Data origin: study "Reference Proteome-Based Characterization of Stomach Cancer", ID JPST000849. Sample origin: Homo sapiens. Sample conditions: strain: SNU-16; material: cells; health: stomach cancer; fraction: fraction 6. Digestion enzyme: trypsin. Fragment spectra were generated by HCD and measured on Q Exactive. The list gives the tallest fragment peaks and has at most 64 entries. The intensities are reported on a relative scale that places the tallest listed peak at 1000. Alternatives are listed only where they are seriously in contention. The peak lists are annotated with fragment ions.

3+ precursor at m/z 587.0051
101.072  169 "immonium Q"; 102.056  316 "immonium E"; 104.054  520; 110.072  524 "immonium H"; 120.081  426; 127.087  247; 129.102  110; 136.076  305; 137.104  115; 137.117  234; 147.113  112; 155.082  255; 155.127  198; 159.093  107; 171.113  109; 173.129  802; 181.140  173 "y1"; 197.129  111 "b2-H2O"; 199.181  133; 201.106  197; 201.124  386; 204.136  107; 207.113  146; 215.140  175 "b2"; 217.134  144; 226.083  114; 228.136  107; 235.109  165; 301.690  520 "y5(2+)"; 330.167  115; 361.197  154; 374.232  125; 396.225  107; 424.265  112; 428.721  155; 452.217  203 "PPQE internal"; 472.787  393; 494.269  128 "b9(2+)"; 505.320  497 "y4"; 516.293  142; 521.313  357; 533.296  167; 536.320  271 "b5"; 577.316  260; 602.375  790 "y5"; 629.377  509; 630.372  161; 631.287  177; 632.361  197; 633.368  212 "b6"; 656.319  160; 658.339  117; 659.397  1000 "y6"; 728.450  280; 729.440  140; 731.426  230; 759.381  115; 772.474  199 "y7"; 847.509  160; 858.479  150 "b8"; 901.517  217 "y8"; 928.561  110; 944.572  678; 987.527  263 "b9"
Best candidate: LTIHAPPQELGPPVQR(+6), high, 99%
Modified residues: a heavy SILAC label on R16; Elemental formula: C73[13C]6H129N23O22; Intensity explained: 37%; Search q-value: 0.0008; From protein: Nucleoprotein TPR (TPR, P12270); Organism: Homo sapiens; Precursor neutral mass: 1757.993 Da